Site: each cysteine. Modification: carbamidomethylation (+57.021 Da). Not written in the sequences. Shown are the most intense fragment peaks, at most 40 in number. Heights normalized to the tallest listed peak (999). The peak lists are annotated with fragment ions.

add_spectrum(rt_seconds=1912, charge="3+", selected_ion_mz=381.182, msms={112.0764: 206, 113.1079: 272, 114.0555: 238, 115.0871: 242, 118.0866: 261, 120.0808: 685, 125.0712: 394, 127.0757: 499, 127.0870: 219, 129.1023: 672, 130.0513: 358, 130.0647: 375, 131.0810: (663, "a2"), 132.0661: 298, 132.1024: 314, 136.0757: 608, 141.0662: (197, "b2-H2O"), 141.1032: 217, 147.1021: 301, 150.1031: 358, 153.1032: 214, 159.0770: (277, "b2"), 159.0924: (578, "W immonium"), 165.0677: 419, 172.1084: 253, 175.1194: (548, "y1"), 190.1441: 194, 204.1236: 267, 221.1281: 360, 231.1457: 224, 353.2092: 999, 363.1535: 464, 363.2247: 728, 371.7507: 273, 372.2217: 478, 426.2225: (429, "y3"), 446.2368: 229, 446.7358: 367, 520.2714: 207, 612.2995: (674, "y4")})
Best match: ASANWWNHR, probability 0.99
Explained intensity: 22%
Backbone bonds with an ion: 4 of 8

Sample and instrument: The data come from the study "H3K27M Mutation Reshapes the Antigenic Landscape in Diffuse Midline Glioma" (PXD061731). Species sampled: Homo sapiens. The study asks how the H3K27M histone mutation shapes HLA class I peptide presentation in paediatric diffuse midline glioma. Patient-derived H3K27M-mutant cell lines and isogenic lines with the mutant allele knocked out were profiled by immunopeptidomics, basal and after IFN-gamma stimulation. This subset holds the untreated BT245 parental and knockout samples, each as two acetonitrile fraction pools. Experimental condition: strain: BT245; material: cells; genotype: H3K27M mutant (parental); health: diffuse midline glioma, H3K27-altered; treatment: untreated; medium: tumour stem medium; extract: HLA class I immunoprecipitation (W6/32). Prep note: protease digestion skipped. Fragment spectra were generated by HCD and measured on Orbitrap Exploris 480.